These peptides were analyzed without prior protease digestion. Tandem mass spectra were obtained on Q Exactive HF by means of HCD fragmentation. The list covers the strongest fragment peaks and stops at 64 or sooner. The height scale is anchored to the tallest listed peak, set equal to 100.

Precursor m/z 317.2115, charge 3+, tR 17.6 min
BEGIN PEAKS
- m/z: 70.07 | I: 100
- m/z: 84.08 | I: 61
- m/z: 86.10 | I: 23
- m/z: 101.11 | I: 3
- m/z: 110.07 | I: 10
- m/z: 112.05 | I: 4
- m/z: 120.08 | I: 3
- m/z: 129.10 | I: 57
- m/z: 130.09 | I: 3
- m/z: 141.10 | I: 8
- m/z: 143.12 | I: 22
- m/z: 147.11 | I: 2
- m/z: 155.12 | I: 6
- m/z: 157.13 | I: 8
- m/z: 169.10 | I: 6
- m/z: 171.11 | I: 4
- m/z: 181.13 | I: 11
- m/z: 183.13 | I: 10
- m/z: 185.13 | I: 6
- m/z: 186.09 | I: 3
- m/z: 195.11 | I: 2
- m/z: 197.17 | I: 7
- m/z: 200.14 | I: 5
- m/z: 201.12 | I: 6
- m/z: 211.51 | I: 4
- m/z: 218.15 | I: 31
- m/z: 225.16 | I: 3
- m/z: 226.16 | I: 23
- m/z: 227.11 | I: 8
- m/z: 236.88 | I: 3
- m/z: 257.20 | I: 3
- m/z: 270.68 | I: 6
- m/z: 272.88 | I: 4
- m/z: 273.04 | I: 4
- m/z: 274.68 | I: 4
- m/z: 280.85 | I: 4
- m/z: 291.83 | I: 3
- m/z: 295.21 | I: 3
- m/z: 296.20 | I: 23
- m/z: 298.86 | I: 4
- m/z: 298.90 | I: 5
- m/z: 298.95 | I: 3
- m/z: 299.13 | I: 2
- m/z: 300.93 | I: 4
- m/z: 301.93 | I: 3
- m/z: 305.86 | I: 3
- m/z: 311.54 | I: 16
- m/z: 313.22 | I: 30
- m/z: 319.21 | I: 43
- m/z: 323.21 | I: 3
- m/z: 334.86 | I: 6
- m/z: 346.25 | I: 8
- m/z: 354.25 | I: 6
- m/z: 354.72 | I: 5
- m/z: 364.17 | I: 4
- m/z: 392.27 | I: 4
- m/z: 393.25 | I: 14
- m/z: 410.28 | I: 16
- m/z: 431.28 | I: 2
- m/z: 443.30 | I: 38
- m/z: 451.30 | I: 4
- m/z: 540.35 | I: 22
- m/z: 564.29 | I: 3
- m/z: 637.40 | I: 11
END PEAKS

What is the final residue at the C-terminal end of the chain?
Alanine, symbol A.

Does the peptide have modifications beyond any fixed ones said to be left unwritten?
None to report.

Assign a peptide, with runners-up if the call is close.
KLAPPPKKA 0.99

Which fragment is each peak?
  218.15 y2
  346.25 y3
  443.30 y4
  540.35 y5
  270.68 y5++
  637.40 y6
  319.21 y6++
  354.72 y7++
  313.22 b3
  410.28 b4
  200.14 y2-H2O
  201.12 y2-NH3
  225.16 b2-NH3
  295.21 b3-H2O
  296.20 b3-NH3
  392.27 b4-H2O
  393.25 b4-NH3
  101.11 a1
  311.54 p-NH3+++
  141.10 int AP-CO
  157.13 int LA-CO
  169.10 int AP
  185.13 int LA
  195.11 int PP
  226.16 int PK
  257.20 int KK
  323.21 int PPK
  354.25 int PKK
  451.30 int PPKK
  70.07 immonium P
  84.08 immonium K-NH3
  86.10 immonium L/I

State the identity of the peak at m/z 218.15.
m/z 218.15, ion y2, the last 2 residues (KA), charge 1+.

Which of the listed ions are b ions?
b3 and b4.